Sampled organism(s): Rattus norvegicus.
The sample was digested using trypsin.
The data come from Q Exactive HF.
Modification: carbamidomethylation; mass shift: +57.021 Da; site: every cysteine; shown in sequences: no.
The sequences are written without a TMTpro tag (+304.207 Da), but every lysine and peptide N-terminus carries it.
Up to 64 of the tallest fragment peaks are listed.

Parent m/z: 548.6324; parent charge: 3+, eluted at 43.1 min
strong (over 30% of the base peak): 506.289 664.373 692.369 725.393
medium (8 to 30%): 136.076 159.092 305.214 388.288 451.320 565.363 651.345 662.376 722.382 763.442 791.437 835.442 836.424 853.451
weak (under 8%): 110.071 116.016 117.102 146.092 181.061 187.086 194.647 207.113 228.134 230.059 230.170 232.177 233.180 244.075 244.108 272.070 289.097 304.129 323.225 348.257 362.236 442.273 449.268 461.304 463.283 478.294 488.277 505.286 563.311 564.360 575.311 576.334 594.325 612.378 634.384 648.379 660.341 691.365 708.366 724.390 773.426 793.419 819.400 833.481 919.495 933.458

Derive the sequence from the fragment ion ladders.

The neutral mass calculated from the precursor m/z 548.6324 and charge 3+ is 1642.875 Da.

y series, C-terminal end first, starting from the mass of water plus a proton (19.018):
y1 451.320: +432.302 = K(+304.21)
y2 565.363: +114.043 = N
y3 725.393: +160.030 = C(+57.02)
y4 853.451: +128.058 = Q
Mass difference, last y ion to MH+: 790.43 = a gap, left open

Series: b; read from: N-terminus; start: a proton (1.007):
b1 362.236: +361.229 = G with the terminal +304.21
b2 449.268: +87.032 = S
b3 506.289: +57.021 = G
b4 692.369: +186.080 = W
b5 791.437: +99.068 = V
b6 919.495: +128.058 = Q
Subtracting water and the last b ion from MH+: 706.38 = a gap, left open

Assigned peptide GSGWVQCNK, theoretical mass 1642.875 Da.

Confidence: 0.99
Interpreted peaks:
ion	m/z
y1+	451.32
y2+	565.36
y3+	725.39
y4+	853.45
b1+	362.24
b2+	449.27
b3+	506.29
b4+	692.37
b5+	791.44
b6+	919.50
y3-NH3+	708.37
y4-H2O+	835.44
y4-NH3+	836.42
b3-H2O+	488.28
b5-H2O+	773.43
a3+	478.29
a4+	664.37
a5+	763.44
VQ internal	228.13
GW internal	244.11
QC internal	289.10
immonium W	159.09
cleaved tag	305.21